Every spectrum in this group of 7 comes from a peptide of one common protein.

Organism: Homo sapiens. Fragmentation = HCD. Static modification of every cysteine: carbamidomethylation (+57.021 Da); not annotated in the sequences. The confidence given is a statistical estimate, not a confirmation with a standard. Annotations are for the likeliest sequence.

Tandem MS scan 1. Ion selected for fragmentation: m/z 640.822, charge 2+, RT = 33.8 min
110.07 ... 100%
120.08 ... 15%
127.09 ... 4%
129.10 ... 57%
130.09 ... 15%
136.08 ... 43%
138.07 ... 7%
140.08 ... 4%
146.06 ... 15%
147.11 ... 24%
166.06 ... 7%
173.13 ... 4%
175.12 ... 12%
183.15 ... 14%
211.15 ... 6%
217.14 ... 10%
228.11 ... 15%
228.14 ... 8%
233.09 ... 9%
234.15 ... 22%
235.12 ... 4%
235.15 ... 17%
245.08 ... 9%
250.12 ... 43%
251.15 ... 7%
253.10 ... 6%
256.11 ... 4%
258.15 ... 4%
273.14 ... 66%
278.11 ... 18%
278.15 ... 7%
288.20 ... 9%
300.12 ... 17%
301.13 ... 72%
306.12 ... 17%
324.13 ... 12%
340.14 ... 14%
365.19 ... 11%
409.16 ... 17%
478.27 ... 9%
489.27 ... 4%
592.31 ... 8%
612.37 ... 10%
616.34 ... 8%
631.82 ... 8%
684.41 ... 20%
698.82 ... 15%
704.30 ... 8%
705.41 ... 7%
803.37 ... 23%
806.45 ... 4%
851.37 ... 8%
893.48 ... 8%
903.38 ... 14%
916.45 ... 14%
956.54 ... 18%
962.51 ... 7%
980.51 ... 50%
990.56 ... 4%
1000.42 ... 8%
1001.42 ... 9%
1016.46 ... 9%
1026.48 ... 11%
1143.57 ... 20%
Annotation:
110.07: imm(H)
301.13: b2
273.14: a2
129.10: y1-H2O
980.51: y9
136.08: imm(Y)
147.11: y1
803.37: b7
234.15: y2
1143.57: y10
130.09: y1-NH3
916.45: b8
365.19: y3
478.27: y4
631.82: precursor-H2O++
592.31: y5
228.14: internal LN
893.48: y8
705.41: y6
962.51: y9-H2O
806.45: y7
Candidate peptides:
1. HYSSTLNLMSK [0.99]

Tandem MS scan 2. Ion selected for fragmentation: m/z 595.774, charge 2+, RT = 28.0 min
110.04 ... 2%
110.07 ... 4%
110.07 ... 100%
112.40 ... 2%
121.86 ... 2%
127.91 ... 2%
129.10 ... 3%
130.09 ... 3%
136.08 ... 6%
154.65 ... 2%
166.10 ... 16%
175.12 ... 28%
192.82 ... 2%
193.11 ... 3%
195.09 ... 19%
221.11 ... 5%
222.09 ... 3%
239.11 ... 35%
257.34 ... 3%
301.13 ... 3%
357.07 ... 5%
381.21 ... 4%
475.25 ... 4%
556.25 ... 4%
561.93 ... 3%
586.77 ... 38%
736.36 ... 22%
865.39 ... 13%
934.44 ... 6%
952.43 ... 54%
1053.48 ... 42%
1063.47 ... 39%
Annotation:
110.07: imm(H)
952.43: y7
1053.48: y8
586.77: precursor-H2O++
239.11: b2
175.12: y1
736.36: y5
865.39: y6
136.08: imm(Y)
221.11: b2-H2O
475.25: y3
301.13: internal YH
Candidate peptides:
1. HTSEFNYHR [0.99]

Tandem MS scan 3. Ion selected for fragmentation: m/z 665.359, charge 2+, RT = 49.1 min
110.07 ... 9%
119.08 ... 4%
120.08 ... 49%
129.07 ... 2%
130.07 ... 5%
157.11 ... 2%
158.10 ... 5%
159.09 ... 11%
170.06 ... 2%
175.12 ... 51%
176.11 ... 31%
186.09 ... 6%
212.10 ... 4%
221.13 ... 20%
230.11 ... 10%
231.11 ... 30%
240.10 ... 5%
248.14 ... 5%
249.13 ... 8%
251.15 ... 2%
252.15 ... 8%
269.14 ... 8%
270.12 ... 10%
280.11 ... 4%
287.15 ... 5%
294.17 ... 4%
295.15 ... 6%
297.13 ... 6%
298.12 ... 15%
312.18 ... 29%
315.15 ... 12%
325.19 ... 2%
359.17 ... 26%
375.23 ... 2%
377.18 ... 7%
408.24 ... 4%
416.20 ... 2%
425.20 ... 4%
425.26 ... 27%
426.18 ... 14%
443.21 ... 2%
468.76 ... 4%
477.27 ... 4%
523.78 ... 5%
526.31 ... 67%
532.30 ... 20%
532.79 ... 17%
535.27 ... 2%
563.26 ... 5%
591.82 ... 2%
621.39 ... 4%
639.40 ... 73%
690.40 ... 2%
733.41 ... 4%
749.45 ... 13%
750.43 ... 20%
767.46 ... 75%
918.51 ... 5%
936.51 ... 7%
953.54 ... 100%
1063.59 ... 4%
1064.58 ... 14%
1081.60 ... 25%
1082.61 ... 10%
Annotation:
953.54: y7
767.46: y6
639.40: y5
526.31: y4
175.12: y1
120.08: imm(F)
231.11: b2-H2O
312.18: y2
425.26: y3
359.17: b3-H2O
1081.60: y8
532.30: y8-H2O++
750.43: y6-NH3
221.13: a2
532.79: y8-NH3++
1064.58: y8-NH3
749.45: y6-H2O
315.15: internal QW
159.09: imm(W)
230.11: internal TQ
110.07: imm(H)
249.13: b2
377.18: b3
936.51: y7-NH3
295.15: y2-NH3
287.15: internal QW-CO
158.10: y1-NH3
563.26: b4
408.24: y3-NH3
294.17: y2-H2O
468.76: y7-NH3++
621.39: y5-H2O
1063.59: y8-H2O
212.10: internal TQ-H2O
477.27: y7++
416.20: internal TQW
591.82: y9++
443.21: internal QWQ
157.11: y1-H2O
535.27: a4
251.15: internal LH
375.23: y6-H2O++
Candidate peptides:
1. FTQWQLTLHR [0.99]

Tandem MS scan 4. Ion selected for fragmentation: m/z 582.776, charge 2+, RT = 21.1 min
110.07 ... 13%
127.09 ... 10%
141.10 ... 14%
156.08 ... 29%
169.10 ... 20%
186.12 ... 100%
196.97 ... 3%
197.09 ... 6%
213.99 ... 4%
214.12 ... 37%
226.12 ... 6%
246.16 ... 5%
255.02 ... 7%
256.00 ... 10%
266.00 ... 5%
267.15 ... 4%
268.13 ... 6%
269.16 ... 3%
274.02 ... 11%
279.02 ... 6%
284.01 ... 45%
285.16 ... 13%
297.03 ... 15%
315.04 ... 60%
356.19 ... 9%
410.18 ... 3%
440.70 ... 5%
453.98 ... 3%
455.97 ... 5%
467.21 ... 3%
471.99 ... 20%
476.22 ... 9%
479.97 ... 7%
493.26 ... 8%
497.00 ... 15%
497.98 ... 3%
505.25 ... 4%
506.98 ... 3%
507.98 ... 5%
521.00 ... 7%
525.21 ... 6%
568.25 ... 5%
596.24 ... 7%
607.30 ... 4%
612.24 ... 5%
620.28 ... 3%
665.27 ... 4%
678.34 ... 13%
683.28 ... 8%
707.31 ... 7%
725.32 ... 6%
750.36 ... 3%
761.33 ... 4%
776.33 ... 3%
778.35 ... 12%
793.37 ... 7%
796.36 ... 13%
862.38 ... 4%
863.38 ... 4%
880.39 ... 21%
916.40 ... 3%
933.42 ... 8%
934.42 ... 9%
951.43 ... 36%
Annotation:
186.12: a2
214.12: b2
951.43: y9
156.08: y1
880.39: y8
110.07: imm(H)
285.16: b3
678.34: y6
476.22: y9++
356.19: y3
933.42: y9-H2O
493.26: y4
793.37: y7
268.13: b3-NH3
197.09: b2-NH3
440.70: y8++
607.30: y5
862.38: y8-H2O
863.38: y8-H2O isotope
267.15: b3-H2O
467.21: y9-H2O++
410.18: internal ANHS
269.16: y2
776.33: y7-NH3
Candidate peptides:
1. NVASDANHSLH [0.99]

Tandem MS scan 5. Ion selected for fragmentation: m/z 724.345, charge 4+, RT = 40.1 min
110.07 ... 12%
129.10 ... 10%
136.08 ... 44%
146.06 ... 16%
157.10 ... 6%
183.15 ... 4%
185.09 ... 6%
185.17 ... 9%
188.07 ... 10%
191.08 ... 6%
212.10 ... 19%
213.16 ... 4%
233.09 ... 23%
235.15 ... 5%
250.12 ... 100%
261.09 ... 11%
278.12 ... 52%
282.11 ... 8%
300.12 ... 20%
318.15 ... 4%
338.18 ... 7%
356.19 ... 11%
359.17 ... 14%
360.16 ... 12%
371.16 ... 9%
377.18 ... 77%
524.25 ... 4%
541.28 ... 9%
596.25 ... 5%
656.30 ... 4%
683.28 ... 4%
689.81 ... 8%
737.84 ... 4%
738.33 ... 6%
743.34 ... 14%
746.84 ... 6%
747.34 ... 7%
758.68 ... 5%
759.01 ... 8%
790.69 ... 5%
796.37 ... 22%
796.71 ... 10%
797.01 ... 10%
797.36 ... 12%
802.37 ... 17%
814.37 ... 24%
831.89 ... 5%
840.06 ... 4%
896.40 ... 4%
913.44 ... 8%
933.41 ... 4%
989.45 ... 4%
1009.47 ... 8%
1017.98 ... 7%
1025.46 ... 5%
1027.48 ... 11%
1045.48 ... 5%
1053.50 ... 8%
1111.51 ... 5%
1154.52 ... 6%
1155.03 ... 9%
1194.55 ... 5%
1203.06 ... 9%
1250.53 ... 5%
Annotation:
250.12: a2
377.18: b3
278.12: b2
136.08: imm(Y)
814.37: y8
796.37: y8-H2O
300.12: internal PSD
802.37: y23+++
359.17: b3-H2O
743.34: y7
797.36: b15-NH3++
110.07: imm(H)
360.16: b3-NH3
261.09: b2-NH3
1027.48: y10
356.19: y3
371.16: internal PSDA
1155.03: y22++ isotope
185.17: internal VL-CO
541.28: y5
1203.06: y23++
282.11: internal PSD-H2O
913.44: y9
1009.47: y10-H2O
1053.50: y20++
1017.98: y19++
338.18: y3-H2O
185.09: internal PS
157.10: internal PS-CO
1154.52: y22++
1194.55: y23-NH3++
524.25: y5-NH3
656.30: y6
213.16: internal VL
840.06: y24+++
Candidate peptides:
1. NYVLPSDAGGSYKEEEKNVASDANHSL [0.99]

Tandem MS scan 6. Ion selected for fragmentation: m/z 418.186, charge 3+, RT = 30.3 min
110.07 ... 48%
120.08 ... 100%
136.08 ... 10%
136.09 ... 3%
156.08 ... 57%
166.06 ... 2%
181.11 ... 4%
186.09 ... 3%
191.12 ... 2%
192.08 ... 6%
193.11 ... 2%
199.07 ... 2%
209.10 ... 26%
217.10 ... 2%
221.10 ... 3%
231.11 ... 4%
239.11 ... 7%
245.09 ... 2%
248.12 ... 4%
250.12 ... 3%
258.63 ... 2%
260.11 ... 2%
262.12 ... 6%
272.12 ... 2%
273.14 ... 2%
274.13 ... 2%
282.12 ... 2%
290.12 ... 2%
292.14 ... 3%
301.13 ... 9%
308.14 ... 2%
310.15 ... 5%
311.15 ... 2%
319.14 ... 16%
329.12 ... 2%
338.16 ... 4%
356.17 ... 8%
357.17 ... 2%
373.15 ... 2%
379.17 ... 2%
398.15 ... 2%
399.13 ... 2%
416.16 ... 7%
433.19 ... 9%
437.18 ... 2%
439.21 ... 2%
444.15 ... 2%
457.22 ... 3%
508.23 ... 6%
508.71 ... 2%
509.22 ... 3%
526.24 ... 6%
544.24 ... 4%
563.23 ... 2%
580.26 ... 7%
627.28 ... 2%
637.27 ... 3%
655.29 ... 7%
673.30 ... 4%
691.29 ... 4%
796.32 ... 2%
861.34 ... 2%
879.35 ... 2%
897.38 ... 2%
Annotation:
120.08: imm(F)
156.08: y1
110.07: imm(H)
209.10: internal AH
319.14: y2
136.08: imm(Y)
433.19: y3
301.13: y2-H2O
356.17: b3
580.26: y4
416.16: y3-NH3
239.11: internal HT
655.29: b6-H2O
262.12: internal FN
526.24: b5-H2O
310.15: internal AHT
181.11: internal AH-CO
673.30: b6
338.16: b3-H2O
691.29: y5-H2O
221.10: internal HT-H2O
457.22: b4
292.14: internal AHT-H2O
563.23: y4-NH3
897.38: y7
191.12: a2
282.12: y4-NH3++
439.21: b4-H2O
217.10: y3++
Candidate peptides:
1. FAHTSEFNYH [0.99]

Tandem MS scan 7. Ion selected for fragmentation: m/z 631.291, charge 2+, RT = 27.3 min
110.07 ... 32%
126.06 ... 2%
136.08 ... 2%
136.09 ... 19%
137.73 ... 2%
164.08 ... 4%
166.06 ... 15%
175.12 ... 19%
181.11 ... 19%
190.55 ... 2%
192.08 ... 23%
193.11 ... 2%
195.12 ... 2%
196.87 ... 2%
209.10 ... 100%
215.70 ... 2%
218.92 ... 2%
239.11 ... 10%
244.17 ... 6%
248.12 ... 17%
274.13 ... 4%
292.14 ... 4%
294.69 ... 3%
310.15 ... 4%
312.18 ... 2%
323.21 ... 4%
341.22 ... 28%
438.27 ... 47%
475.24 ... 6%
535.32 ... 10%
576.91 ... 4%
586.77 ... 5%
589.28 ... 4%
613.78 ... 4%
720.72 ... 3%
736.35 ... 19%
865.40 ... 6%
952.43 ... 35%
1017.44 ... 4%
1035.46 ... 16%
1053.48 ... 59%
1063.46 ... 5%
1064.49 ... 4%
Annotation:
209.10: b2
1053.48: y8
952.43: y7
110.07: imm(H)
181.11: a2
175.12: y1
736.35: y5
1035.46: y8-H2O
239.11: internal HT
475.24: y3
865.40: y6
586.77: y9-H2O++
310.15: b3
589.28: y4
292.14: b3-H2O
312.18: y2
Candidate peptides:
1. AHTSEFNYHR [0.99]

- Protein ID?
  Zinc finger and BTB domain-containing protein 39 (ZBTB39, O15060).

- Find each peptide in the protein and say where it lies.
  NYVLPSDAGGSYKEEEKNVASDANHSL (171-197), NVASDANHSLH (188-198), FTQWQLTLHR (410-419), FAHTSEFNYH (614-623), AHTSEFNYHR (615-624), HTSEFNYHR (616-624), HYSSTLNLMSK (668-678).

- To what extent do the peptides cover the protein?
  Coverage by residue: 60 of 712 (8%).